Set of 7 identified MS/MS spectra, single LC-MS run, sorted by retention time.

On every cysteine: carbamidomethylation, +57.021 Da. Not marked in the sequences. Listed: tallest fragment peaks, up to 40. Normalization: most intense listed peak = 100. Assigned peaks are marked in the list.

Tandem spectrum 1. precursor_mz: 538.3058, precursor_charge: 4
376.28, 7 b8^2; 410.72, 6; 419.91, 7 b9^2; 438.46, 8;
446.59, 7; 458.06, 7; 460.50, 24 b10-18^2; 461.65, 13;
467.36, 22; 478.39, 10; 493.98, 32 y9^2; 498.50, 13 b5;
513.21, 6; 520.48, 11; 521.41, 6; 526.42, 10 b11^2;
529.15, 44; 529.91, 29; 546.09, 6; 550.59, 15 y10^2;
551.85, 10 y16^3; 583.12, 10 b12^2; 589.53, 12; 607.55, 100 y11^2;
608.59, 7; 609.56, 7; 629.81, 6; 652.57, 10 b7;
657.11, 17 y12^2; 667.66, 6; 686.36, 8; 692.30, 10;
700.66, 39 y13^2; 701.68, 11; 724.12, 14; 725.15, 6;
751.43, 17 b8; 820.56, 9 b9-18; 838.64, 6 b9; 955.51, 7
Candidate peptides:
1. KGVNVPGVSVNLPGITEKDAR | very likely

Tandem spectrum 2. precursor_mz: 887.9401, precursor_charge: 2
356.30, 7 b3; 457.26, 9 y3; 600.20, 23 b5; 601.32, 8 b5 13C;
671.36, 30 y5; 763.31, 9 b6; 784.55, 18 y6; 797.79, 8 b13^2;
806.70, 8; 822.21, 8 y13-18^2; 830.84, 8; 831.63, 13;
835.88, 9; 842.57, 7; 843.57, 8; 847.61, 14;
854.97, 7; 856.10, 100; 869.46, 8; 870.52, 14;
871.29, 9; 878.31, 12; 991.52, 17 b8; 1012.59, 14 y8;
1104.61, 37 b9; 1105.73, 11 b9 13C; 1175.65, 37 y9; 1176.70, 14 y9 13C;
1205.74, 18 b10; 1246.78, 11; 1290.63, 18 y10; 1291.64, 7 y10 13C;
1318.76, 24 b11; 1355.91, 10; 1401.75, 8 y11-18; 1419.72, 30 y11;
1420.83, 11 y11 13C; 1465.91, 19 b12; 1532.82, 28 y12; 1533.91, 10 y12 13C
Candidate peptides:
1. NKLEDYDILTLM(ox)KY | near certain

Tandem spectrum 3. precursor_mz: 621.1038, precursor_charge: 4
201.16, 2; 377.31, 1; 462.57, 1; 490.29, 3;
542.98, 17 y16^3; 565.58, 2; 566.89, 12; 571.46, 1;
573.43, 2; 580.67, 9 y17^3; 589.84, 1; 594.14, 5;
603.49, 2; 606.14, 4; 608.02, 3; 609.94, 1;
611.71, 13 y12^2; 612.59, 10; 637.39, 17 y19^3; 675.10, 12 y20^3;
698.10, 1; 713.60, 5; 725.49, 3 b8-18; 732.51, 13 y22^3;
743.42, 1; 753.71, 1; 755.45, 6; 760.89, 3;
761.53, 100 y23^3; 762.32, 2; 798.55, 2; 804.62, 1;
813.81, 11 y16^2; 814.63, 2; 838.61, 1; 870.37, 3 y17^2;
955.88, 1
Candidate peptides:
1. AESGDLGILPGHIPTVAPLKIGAVR | very likely

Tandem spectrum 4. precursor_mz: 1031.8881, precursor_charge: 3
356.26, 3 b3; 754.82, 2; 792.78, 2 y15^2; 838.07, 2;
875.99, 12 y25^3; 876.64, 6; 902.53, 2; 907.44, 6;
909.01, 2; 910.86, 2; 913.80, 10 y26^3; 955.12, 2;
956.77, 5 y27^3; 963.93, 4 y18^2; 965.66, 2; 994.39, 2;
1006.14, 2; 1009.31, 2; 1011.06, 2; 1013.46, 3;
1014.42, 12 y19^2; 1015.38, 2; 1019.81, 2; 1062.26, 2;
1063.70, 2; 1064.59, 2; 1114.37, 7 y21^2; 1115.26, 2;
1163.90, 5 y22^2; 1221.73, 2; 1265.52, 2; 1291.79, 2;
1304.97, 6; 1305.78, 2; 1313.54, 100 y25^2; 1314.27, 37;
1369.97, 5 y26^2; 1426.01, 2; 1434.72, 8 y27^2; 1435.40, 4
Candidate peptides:
1. LLEIPSDVTVTLNDNNTVAVKGPKGELTR | very likely

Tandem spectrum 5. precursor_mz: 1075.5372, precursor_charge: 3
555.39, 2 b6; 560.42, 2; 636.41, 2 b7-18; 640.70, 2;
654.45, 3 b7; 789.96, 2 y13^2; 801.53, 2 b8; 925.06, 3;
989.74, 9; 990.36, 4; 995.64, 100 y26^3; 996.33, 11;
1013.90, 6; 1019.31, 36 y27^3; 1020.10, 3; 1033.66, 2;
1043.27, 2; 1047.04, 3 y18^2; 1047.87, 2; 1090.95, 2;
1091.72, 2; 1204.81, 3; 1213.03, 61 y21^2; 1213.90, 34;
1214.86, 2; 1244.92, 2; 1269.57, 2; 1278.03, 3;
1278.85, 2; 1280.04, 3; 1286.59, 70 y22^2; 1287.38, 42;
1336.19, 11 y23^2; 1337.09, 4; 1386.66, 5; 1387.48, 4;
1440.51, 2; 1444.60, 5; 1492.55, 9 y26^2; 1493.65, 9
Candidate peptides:
1. VAAPDTVFPFSQAESVWLPNHKDVLETAR | very likely

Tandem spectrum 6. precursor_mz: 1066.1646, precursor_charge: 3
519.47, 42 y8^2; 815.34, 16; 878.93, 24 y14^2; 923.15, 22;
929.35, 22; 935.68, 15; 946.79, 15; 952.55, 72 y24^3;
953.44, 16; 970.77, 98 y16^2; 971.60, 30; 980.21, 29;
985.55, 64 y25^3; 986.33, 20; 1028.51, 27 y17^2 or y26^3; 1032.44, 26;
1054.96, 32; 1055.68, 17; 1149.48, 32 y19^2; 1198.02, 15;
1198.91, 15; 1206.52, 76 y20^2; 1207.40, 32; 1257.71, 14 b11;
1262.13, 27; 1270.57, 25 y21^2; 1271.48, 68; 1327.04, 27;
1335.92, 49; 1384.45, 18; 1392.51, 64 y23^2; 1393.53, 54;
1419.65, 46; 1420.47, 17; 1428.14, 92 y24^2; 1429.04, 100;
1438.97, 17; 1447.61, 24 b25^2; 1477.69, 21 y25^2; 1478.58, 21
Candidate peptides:
1. NEVANEENNQDALQKLFSDIATRYEER | very likely

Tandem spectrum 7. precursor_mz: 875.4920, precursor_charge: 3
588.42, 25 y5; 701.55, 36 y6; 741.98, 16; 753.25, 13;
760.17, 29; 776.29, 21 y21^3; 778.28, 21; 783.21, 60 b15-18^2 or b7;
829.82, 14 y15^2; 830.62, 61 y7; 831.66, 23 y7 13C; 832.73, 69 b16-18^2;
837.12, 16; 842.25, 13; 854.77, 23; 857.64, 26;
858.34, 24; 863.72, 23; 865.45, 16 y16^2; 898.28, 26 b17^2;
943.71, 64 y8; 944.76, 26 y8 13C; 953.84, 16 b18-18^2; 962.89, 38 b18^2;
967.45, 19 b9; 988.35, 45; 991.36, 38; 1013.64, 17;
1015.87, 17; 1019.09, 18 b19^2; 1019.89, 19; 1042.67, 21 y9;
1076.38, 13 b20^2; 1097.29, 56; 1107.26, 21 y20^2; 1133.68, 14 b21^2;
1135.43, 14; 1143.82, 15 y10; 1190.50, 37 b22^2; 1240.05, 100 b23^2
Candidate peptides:
1. ALNIEEIIASVKEATVLELNDLVK | near certain

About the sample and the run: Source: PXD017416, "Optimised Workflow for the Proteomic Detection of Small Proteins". The sample derives from Bacillus subtilis subsp. subtilis str. 168. Recorded for this sample: strain: 168 trp+; material: cells (intracellular proteins); extract: Arg-C digest; method: LTQ Orbitrap Elite, CID. The method of fragmentation was CID. Expect fragment mass errors of up to 0.5 m/z.